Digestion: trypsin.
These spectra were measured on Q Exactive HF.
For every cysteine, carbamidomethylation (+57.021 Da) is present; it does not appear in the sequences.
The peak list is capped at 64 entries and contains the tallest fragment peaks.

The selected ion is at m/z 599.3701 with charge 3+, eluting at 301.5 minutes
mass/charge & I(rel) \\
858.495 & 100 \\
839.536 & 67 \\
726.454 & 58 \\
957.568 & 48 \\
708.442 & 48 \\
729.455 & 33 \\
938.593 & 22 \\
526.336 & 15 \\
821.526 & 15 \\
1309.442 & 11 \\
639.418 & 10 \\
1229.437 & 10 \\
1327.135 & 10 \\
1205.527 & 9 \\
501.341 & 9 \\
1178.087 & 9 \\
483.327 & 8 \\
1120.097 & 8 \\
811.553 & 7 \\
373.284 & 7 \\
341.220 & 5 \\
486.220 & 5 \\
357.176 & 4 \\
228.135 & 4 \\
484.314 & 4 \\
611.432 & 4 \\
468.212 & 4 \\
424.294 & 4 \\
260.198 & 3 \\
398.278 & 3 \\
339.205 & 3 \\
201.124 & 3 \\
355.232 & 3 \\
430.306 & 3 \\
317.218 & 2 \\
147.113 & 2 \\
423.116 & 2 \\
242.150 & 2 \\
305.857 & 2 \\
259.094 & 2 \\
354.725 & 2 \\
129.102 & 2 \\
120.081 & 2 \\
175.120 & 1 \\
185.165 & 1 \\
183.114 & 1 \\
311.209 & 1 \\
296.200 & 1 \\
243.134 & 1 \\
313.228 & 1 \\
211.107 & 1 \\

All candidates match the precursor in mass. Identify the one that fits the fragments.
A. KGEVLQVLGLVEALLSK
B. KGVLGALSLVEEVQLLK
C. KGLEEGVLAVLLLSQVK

B
Ion types: b and y; matched: 1 for A, 12 for B and 1 for C.

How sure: very strong, 99%
Peak labels: 129.10 -> y1-H2O | 147.11 -> y1 | 183.11 -> LS-H2O internal | 201.12 -> LS internal | 228.14 -> VQ internal | 242.15 -> QL internal | 259.09 -> EE internal | 260.20 -> y2 | 311.21 -> b7-H2O^2+ | 341.22 -> VQL internal | 354.73 -> b8-H2O^2+ | 357.18 -> EVQ internal | 373.28 -> y3 | 398.28 -> b4 | 483.33 -> y4-H2O | 484.31 -> y4-NH3 | 486.22 -> EEVQ internal | 501.34 -> y4 | 526.34 -> b6 | 639.42 -> b7 | 708.44 -> b8-H2O | 726.45 -> b8 | 729.46 -> y6 | 821.53 -> b9-H2O | 839.54 -> b9 | 858.50 -> y7 | 957.57 -> y8